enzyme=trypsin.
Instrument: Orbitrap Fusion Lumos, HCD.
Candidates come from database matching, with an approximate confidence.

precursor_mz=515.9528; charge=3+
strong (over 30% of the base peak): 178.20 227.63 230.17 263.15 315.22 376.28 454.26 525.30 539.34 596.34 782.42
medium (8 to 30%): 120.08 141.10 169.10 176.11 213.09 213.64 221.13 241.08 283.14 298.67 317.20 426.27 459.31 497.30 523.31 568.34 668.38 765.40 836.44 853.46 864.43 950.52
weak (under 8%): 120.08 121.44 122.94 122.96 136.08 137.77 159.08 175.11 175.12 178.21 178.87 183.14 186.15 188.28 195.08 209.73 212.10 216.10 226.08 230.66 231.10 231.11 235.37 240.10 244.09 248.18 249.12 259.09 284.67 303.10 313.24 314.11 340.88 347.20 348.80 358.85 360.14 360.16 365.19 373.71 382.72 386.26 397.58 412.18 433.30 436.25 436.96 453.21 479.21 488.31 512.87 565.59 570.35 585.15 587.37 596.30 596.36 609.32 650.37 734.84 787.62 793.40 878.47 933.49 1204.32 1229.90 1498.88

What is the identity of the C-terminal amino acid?
Lysine (K).

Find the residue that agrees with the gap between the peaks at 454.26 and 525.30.
Delta = 71.04; match: alanine (A) (residue mass 71.04).

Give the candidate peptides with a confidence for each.
(+229.16)-SHAAPANEYK(+229.16)
ID confidence: near certain

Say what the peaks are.
376.28 [y1+], 539.34 [y2+], 668.38 [y3+], 782.42 [y4+], 853.46 [y5+], 950.52 [y6+], 317.20 [b1+], 454.26 [b2+], 227.63 [b2++], 525.30 [b3+], 263.15 [b3++], 596.34 [b4+], 298.67 [b4++], 347.20 [b5++], 382.72 [b6++], 878.47 [b7+], 650.37 [y3-H2O+], 765.40 [y4-NH3+], 836.44 [y5-NH3+], 933.49 [y6-NH3+], 436.25 [b2-H2O+], 426.27 [a2+], 497.30 [a3+], 568.34 [a4+], 141.10 [int(AP-CO)], 169.10 [int(AP)], 216.10 [int(NE-CO)], 226.08 [int(NE-H2O)], 244.09 [int(NE)], 283.14 [int(PAN)], 412.18 [int(PANE)], 136.08 [immonium Y], 230.17 [cleaved tag]

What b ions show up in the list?
b1, b2, b3, b4, b5, b6 and b7.

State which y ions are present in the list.
y1, y2, y3, y4, y5 and y6.

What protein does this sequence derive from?
Solute carrier family 4 (anion exchanger), member 1, adaptor protein (Slc4a1ap, E9Q585), residues 651 to 660.

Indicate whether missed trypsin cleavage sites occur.
There are none.